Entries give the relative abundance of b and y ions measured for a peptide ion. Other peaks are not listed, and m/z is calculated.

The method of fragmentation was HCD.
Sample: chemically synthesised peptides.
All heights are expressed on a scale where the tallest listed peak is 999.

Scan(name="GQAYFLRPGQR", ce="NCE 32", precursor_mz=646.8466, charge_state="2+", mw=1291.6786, data=[(457.252, 999, "y4"), (186.087, 919, "b2"), (257.124, 829, "b3"), (175.119, 769, "y1"), (836.441, 350, "b7"), (1118.574, 290, "b10"), (554.307, 210, "y9(2+)"), (518.788, 170, "y8(2+)"), (420.188, 110, "b4"), (618.336, 90, "y10(2+)"), (873.505, 70, "y7"), (363.722, 60, "y6(2+)"), (567.256, 60, "b5"), (437.256, 50, "y7(2+)"), (680.340, 50, "b6"), (1036.569, 50, "y8"), (303.178, 40, "y2"), (613.353, 40, "y5"), (307.180, 30, "y5(2+)"), (726.437, 30, "y6"), (933.494, 30, "b8")])

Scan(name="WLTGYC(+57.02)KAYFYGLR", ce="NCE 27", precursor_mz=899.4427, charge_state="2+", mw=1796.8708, data=[(749.861, 999, "y12(2+)"), (889.457, 310, "y7"), (806.403, 260, "y13(2+)"), (1177.582, 250, "y9"), (699.337, 210, "y11(2+)"), (1498.715, 210, "y12"), (818.420, 180, "y6"), (300.171, 170, "b2"), (1017.552, 160, "y8"), (1397.667, 150, "y11"), (655.356, 110, "y5"), (345.224, 80, "y3"), (175.119, 70, "y1"), (401.218, 70, "b3"), (1340.646, 70, "y10"), (508.288, 60, "y4"), (621.303, 60, "b5"), (980.466, 60, "b8"), (589.295, 50, "y9(2+)"), (909.429, 50, "b7"), (1143.529, 40, "b9"), (458.240, 30, "b4"), (670.826, 30, "y10(2+)"), (781.334, 30, "b6"), (1290.598, 30, "b10"), (1453.661, 20, "b11"), (1623.766, 10, "b13")])

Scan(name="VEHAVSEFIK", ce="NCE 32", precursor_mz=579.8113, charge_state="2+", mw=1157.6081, data=[(465.756, 999, "y8(2+)"), (793.445, 340, "y7"), (147.113, 260, "y1"), (366.177, 250, "b3"), (722.408, 210, "y6"), (437.214, 160, "b4"), (623.340, 160, "y5"), (930.504, 120, "y8"), (260.197, 110, "y2"), (530.277, 110, "y9(2+)"), (536.283, 110, "b5"), (899.426, 110, "b8"), (407.265, 90, "y3"), (752.357, 90, "b7"), (229.118, 60, "b2"), (1012.510, 20, "b9"), (1059.547, 10, "y9")])

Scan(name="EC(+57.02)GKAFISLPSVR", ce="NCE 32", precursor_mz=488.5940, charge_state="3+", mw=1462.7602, data=[(458.272, 999, "y4"), (658.388, 290, "y6"), (229.640, 270, "y4(2+)"), (361.219, 130, "y3"), (571.356, 90, "y5"), (175.119, 80, "y1"), (693.302, 60, "b6"), (893.419, 40, "b8"), (771.472, 30, "y7"), (274.187, 20, "y2"), (290.081, 20, "b2"), (546.234, 20, "b5"), (918.541, 20, "y8"), (806.387, 10, "b7"), (989.578, 10, "y9")])

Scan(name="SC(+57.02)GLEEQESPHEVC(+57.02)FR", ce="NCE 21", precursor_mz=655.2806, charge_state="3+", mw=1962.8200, data=[(858.886, 999, "y14(2+)"), (773.833, 370, "y12(2+)"), (248.070, 320, "b2"), (709.312, 150, "y11(2+)"), (305.091, 110, "b3"), (830.375, 110, "y13(2+)"), (418.175, 70, "b4"), (516.240, 70, "y8(2+)"), (644.791, 60, "y10(2+)"), (710.329, 50, "y5"), (472.724, 30, "y7(2+)"), (547.218, 30, "b5"), (580.761, 30, "y9(2+)"), (933.362, 20, "b8"), (944.441, 20, "y7"), (424.198, 10, "y6(2+)"), (482.218, 10, "y3"), (676.261, 10, "b6"), (1031.473, 10, "y8")])

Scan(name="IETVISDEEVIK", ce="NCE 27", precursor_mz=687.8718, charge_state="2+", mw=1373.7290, data=[(932.494, 999, "y8"), (243.134, 989, "b2"), (819.409, 909, "y7"), (1132.610, 669, "y10"), (344.182, 480, "b3"), (443.250, 270, "b4"), (1031.562, 260, "y9"), (732.377, 160, "y6"), (260.197, 100, "y2"), (617.350, 100, "y5"), (147.113, 90, "y1"), (1261.652, 80, "y11"), (359.265, 60, "y3"), (466.750, 60, "y8(2+)"), (556.334, 60, "b5"), (488.308, 50, "y4"), (566.808, 30, "y10(2+)"), (516.285, 10, "y9(2+)")])

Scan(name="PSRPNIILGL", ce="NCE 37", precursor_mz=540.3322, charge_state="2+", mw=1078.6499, data=[(665.373, 999, "b6"), (778.457, 579, "b7"), (552.289, 400, "b5"), (189.123, 310, "y2"), (333.190, 240, "b6(2+)"), (132.102, 210, "y1"), (341.193, 120, "b3"), (891.541, 120, "b8"), (276.648, 100, "b5(2+)"), (948.562, 90, "b9"), (302.207, 70, "y3"), (389.732, 50, "b7(2+)"), (982.604, 20, "y9")])

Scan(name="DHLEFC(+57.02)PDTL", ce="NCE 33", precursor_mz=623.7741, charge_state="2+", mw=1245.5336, data=[(253.093, 999, "b2"), (495.220, 849, "b4"), (366.177, 679, "b3"), (642.288, 659, "b5"), (802.319, 649, "b6"), (233.150, 470, "y2"), (132.102, 280, "y1"), (445.229, 270, "y4"), (1014.399, 150, "b8"), (401.663, 40, "b6(2+)"), (558.227, 40, "b9(2+)"), (605.260, 30, "y5"), (899.372, 20, "b7"), (1115.446, 20, "b9"), (321.648, 10, "b5(2+)")])

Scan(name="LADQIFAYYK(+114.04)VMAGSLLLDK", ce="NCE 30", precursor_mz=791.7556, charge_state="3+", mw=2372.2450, data=[(947.523, 999, "y9"), (816.483, 859, "y8"), (745.445, 649, "y7"), (1046.591, 629, "y10"), (428.214, 430, "b4"), (916.984, 400, "y15(2+)"), (185.128, 350, "b2"), (726.400, 250, "y12(2+)"), (541.298, 210, "b5"), (262.140, 190, "y2"), (375.224, 180, "y3"), (807.932, 180, "y13(2+)"), (300.155, 170, "b3"), (922.467, 160, "b8"), (488.308, 150, "y4"), (843.450, 150, "y14(2+)"), (644.868, 140, "y11(2+)"), (759.404, 140, "b7"), (1288.729, 140, "y11"), (1451.793, 130, "y12"), (1095.069, 120, "y18(2+)"), (973.526, 110, "y16(2+)"), (1085.530, 110, "b9"), (1130.588, 100, "y19(2+)"), (688.424, 90, "y6"), (147.113, 80, "y1"), (601.392, 50, "y5"), (1614.856, 50, "y13"), (1037.556, 40, "y17(2+)"), (1327.668, 30, "b10"), (1685.893, 30, "y14")])

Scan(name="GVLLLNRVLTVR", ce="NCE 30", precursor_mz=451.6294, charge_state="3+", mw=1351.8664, data=[(598.896, 999, "y10(2+)"), (542.353, 689, "y9(2+)"), (485.811, 569, "y8(2+)"), (157.097, 100, "b2"), (429.269, 100, "y7(2+)"), (175.119, 80, "y1"), (270.181, 80, "b3"), (488.319, 40, "y4"), (375.235, 20, "y3"), (587.388, 20, "y5"), (372.248, 10, "y6(2+)"), (383.265, 10, "b4"), (589.885, 10, "b11(2+)")])

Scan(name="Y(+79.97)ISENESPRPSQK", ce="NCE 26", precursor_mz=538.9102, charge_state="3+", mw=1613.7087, data=[(629.805, 999, "y11(2+)"), (521.767, 70, "y9(2+)"), (586.289, 60, "y10(2+)"), (357.121, 40, "b2"), (686.347, 30, "y12(2+)"), (400.225, 10, "y7(2+)"), (444.153, 10, "b3"), (464.746, 10, "y8(2+)"), (712.410, 10, "y6"), (799.442, 10, "y7")])

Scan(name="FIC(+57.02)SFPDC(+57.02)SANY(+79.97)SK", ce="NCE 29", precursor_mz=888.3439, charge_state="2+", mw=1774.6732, data=[(1121.397, 999, "y9"), (1268.465, 130, "y10"), (1355.497, 130, "y11"), (261.160, 100, "b2"), (421.190, 100, "b3"), (561.202, 80, "y9(2+)"), (758.268, 70, "y12(2+)"), (1515.528, 70, "y12"), (634.736, 40, "y10(2+)"), (1024.344, 40, "y8"), (749.287, 30, "y6"), (234.145, 20, "y2"), (591.217, 20, "y4")])

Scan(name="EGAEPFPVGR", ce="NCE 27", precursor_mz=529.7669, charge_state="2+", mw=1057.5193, data=[(672.383, 999, "y6"), (428.262, 380, "y4"), (336.695, 230, "y6(2+)"), (258.108, 100, "b3"), (387.151, 100, "b4"), (801.425, 70, "y7"), (575.330, 60, "y5"), (187.071, 50, "b2"), (232.140, 50, "y2"), (331.209, 20, "y3"), (872.462, 20, "y8"), (175.119, 10, "y1"), (401.216, 10, "y7(2+)"), (631.272, 10, "b6")])

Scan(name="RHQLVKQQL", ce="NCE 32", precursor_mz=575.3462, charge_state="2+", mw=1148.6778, data=[(634.378, 999, "b5"), (762.473, 833, "b6"), (445.770, 549, "b7(2+)"), (890.532, 500, "b7"), (509.799, 366, "b8(2+)"), (535.310, 300, "b4"), (516.314, 183, "y4"), (260.160, 150, "y2"), (422.226, 133, "b3"), (294.167, 117, "b2"), (381.740, 67, "b6(2+)"), (388.219, 67, "y3"), (268.159, 50, "b4(2+)"), (615.382, 50, "y5"), (132.102, 33, "y1"), (728.466, 33, "y6"), (317.693, 17, "b5(2+)")])